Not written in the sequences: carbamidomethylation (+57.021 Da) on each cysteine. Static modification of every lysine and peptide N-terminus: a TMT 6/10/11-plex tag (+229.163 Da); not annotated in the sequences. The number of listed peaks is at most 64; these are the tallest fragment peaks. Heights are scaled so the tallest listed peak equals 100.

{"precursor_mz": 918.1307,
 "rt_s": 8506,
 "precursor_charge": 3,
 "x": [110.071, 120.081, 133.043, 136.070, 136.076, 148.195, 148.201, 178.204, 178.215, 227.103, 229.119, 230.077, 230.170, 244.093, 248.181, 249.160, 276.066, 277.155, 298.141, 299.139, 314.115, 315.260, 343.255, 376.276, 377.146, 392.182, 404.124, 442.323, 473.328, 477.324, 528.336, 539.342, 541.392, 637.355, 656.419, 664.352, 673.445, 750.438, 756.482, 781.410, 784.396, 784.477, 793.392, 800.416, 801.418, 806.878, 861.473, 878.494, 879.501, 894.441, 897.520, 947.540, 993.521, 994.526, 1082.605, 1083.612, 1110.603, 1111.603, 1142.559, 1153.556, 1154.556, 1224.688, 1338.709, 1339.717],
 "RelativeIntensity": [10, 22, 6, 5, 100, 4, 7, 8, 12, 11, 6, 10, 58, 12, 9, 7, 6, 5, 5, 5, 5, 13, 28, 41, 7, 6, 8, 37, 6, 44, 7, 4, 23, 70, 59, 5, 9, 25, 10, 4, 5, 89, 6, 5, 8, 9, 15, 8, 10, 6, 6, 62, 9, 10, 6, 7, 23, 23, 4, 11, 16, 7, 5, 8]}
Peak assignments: 120.081 (imm(F)), 133.043 (imm(C(cam))), 136.076 (imm(Y)), 229.119 (internal LD), 230.077 (internal DN), 230.170 (cleaved tag), 244.093 (internal DQ), 249.160 (internal YL-CO), 276.066 (internal CD), 277.155 (internal YL), 315.260 (a(1)), 343.255 (b(1)), 376.276 (y(1)), 377.146 (internal DNF), 392.182 (internal YLD), 404.124 (internal CDQ), 442.323 (b(2)), 477.324 (y(2)), 541.392 (b(3)), 637.355 (y(3)), 656.419 (b(4)), 750.438 (y(4)), 756.482 (a(5)), 784.477 (b(5)), 861.473 (y(5)-NH3), 878.494 (y(5)), 947.540 (b(6)), 993.521 (y(6)), 994.526 (y(6) isotope), 1082.605 (a(7)), 1083.612 (a(7) isotope), 1110.603 (b(7)), 1111.603 (b(7) isotope), 1153.556 (y(7)), 1338.709 (b(9)), 1339.717 (b(9) isotope)
Proposed peptide: IVVDQYYLDNFCDQLCTK (firm, 99%)
Molecular formula: C117[13C]8H192N26[15N]2O37S2; Theoretical neutral mass: 2751.3654 Da; Precursor mass error: +1.8 ppm; From protein: Complement component C6 (C6, A0ABI7YTL9); Location: 50-67; Measured neutral mass: 2751.370 Da; Residues the ladder does not order: L8-D9, N10-F11

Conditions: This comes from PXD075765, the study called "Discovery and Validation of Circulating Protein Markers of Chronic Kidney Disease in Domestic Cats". The sample comes from Felis catus. Automated serum protein digestion on a liquid handler; nano RP-LC (C18, 50 cm, 180 min) on Orbitrap Fusion Lumos, positive DDA with HCD; cohort 2 used Vanquish Neo and FAIMS Pro (CV -45/-60/-75 V). Digestion: trypsin. Note that the instrument was Orbitrap Fusion Lumos.